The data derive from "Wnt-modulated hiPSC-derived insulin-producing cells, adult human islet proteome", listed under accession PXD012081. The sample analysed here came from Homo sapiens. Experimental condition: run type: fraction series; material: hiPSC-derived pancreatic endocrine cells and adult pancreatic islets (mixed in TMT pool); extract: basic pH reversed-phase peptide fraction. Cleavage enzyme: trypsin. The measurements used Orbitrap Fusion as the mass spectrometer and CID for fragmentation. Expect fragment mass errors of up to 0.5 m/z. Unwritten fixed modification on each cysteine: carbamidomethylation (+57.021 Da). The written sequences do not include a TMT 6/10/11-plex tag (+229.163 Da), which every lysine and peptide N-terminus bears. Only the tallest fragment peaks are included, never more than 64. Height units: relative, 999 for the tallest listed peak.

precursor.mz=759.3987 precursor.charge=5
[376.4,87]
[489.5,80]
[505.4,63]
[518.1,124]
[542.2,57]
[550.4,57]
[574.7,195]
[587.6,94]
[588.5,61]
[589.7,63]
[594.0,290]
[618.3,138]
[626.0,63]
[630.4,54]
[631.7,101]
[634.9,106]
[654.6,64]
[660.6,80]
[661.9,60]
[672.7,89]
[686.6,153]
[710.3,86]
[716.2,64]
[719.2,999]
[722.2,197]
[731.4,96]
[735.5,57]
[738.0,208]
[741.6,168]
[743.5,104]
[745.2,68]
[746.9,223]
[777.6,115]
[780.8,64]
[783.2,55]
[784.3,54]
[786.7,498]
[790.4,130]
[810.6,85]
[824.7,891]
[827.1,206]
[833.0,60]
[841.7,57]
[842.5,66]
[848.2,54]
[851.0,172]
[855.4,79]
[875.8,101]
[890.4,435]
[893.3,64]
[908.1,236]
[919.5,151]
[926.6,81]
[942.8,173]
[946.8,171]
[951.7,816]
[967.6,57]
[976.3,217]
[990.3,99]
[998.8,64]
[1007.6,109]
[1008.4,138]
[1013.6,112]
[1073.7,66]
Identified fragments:
  376.4 y1 +K
  489.5 y2 +L
  893.3 y5 +EQM(+15.99)
  686.6 y9(2+)
  851.0 y12(2+) +EEA
  908.1 y13(2+) +N
  951.7 y14(2+) +S
  634.9 y14(3+)
  1008.4 y15(2+) +L
  1073.7 y16(2+) +M
  587.6 b1 +K
  741.6 b3 +PG
  518.1 b6(2+) +PPV
  574.7 b7(2+) +L
  719.2 b10(2+) +SSD
  824.7 b12(2+) +PN
  890.4 b13(2+) +M
  946.8 b14(2+) +L
  990.3 b15(2+) +S
  810.6 a4
  618.3 y3-H2O or b8(2+)
  786.7 y18(3+) or y11(2+)
Candidates:
1) KPGPPVLSSDPNMLSNEEAGHHFEQM(+15.99)LK (almost certain, 99%)
Modified residues: oxidation on M26
Formula: C158[13C]12H269N40[15N]3O50S2
Calculated monoisotopic mass: 3791.9584 Da
Error: -0.3 ppm
Bonds covered: 14 of 27
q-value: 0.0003
Observed mass: 3791.957 Da